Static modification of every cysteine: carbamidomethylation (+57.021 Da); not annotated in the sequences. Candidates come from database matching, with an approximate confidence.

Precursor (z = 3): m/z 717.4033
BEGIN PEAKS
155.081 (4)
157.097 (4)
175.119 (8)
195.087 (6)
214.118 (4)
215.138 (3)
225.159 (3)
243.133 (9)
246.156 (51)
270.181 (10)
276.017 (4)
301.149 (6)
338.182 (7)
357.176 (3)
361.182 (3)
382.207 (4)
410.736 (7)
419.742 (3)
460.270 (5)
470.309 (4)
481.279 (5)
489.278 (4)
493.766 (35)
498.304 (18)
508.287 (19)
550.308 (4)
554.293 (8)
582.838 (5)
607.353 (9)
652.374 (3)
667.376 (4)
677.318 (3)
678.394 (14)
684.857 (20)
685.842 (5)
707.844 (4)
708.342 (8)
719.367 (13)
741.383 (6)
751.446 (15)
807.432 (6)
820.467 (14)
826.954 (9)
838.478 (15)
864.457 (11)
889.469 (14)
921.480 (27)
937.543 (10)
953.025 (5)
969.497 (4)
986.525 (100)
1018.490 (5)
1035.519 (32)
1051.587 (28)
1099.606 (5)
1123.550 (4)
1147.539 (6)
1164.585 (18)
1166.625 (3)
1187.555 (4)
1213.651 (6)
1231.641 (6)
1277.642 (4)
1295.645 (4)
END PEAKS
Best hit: KGVNVPGVSVNLPGITEKDAR, 99%
Chemical formula: C93H160N28O30
Precursor mass error: +1.2 ppm
Bonds covered: 13 of 20
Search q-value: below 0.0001
From protein: Pyruvate kinase (BATR1942_12375, A0ABM5M011)
Taxon: Bacillus atrophaeus
Order taken from the database: K1-V5, P6-G7, G14-I15, T16-E17
Explained peaks:
m/z 175.119: y1
m/z 246.156: y2
m/z 361.182: y3
m/z 489.278: y4
m/z 719.367: y6
m/z 889.469: y8
m/z 986.525: y9
m/z 493.766: y9^2+
m/z 1099.606: y10
m/z 550.308: y10^2+
m/z 1213.651: y11
m/z 826.954: y16^2+
m/z 498.304: b5
m/z 652.374: b7
m/z 751.446: b8
m/z 838.478: b9
m/z 419.742: b9^2+
m/z 937.543: b10
m/z 1051.587: b11
m/z 582.838: b12^2+
m/z 953.025: b19^2+
m/z 301.149: y5-NH3^2+
m/z 969.497: y9-NH3
m/z 382.207: b4-NH3
m/z 481.279: b5-NH3
m/z 820.467: b9-H2O
m/z 410.736: b9-H2O^2+
m/z 460.270: b10-H2O^2+
m/z 470.309: a5
m/z 155.081: int PG
m/z 214.118: int VN
m/z 215.138: int IT
m/z 554.293: int PGVSVN
Likely co-fragmented peptide: GVLENGGEAVGLYR (2+, m/z 717.37): b2 157.097, b3 270.181, y2 338.182, y4 508.287, y5 607.353, y6 678.394, y7 807.432, y8 864.457, y9 921.480, y10 1035.519, y12 1277.642

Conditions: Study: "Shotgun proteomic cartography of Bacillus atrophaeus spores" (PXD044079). Sample source (organism): Bacillus atrophaeus ATCC 9372. Experimental condition: strain: ATCC 9372; material: spores; extract: SDS-PAGE single band, trypsin digest. The protease here was trypsin. Instrument used: Q Exactive HF.